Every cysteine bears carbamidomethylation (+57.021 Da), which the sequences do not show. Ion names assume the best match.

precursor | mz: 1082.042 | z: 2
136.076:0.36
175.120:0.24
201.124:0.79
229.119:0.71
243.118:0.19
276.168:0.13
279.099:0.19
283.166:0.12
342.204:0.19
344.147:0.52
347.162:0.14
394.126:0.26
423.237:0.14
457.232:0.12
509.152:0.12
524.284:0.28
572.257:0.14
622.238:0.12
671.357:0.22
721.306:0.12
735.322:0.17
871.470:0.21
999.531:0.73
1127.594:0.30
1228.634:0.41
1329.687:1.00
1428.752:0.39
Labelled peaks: 136.076 = imm. Y; 175.120 = y1; 201.124 = a2; 229.119 = b2; 276.168 = y2; 279.099 = internal DY; 342.204 = b3; 344.147 = internal LDD; 394.126 = internal DDY; 423.237 = y3; 457.232 = b4; 524.284 = y4; 572.257 = b5; 671.357 = y5; 735.322 = b6; 871.470 = y7; 999.531 = y9; 1127.594 = y10; 1228.634 = y11; 1329.687 = y12; 1428.752 = y13
Rank 1: DILDDYVTTQGASLFTFTR
Match probability: 99%
Elemental formula: C97H147N23O33
Intensity explained: 90%
Cleavages seen: 15 of 18
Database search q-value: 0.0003
Protein's organism: Equus caballus

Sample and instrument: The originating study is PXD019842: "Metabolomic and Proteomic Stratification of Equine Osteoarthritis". The origin of the sample is Equus caballus. Sample details: material: synovial fluid; extract: ProteoMiner depleted. Enzyme: trypsin. The spectra were recorded on Q Exactive.